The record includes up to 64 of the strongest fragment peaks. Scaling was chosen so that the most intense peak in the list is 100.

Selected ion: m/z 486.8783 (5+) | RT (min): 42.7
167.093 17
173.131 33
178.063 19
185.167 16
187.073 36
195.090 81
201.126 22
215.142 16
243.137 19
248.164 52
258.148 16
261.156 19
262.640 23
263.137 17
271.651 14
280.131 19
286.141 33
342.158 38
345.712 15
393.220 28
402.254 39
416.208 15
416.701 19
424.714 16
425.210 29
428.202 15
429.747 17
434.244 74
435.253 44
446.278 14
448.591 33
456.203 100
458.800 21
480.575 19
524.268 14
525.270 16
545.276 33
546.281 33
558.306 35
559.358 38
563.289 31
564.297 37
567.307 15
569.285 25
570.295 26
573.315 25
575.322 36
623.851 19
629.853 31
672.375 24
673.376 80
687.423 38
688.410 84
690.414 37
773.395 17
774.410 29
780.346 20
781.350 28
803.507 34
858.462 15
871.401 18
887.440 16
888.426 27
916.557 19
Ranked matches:
#1 RPHLSVILVGENPASHSYVLNK (confidence 60%)
#2 other (confidence 40%)
Precursor neutral mass: 2429.355 Da
Fragment ions: 673.376 -> b6-NH3 | 402.254 -> b7++ | 690.414 -> b6 | 558.306 -> y10++ | 803.507 -> b7 | 458.800 -> b8++ | 261.156 -> y2 | 345.712 -> b6++

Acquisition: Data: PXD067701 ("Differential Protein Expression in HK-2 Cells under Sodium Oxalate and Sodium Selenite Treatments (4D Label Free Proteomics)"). In terms of species, the sample is from Homo sapiens. Sample conditions: strain: HK-2; material: cells; treatment: sodium oxalate. The peptides come from proteins digested with trypsin. MS instrument: Q Exactive | fragmentation: HCD.